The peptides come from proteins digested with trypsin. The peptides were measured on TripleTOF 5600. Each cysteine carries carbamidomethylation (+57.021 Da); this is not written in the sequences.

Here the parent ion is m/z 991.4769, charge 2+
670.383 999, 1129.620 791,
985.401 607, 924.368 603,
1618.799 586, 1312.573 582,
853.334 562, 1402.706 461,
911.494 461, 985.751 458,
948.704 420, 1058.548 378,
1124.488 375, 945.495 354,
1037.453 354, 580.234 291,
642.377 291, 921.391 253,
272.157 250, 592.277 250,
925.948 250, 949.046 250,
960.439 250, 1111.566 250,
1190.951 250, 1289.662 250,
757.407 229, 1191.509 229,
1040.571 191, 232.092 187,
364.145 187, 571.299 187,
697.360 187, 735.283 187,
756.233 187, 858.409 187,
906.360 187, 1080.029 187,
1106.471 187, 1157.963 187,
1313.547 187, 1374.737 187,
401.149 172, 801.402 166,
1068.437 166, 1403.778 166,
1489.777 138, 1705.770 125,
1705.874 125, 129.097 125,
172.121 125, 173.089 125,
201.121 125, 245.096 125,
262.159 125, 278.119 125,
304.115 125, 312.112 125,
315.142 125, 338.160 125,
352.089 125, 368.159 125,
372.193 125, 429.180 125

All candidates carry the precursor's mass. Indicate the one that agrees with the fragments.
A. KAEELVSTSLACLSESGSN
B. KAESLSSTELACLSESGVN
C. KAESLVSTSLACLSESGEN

It is A, KAEELVSTSLACLSESGSN. Matched ions (b and y): 15 for A, 0 for B and 0 for C.

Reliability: 0.99
Assigned peaks: b(6) (670.383); b(11) (1129.620); y(9) (924.368); b(15) (1618.799); y(13) (1312.573); y(8) (853.334); b(13) (1402.706); y(11) (1124.488); b(9) (945.495); y(10) (1037.453); a(6) (642.377); b(12) (1289.662); b(7) (757.407); b(10)-H2O (1040.571); internal SGS (232.092); y(4) (364.145); b(5) (571.299); y(9)-H2O (906.360); y(11)-H2O (1106.471); a(13) (1374.737); b(15)-NH3 2+ (801.402); b(14) (1489.777); internal SL (201.121); internal SES (304.115)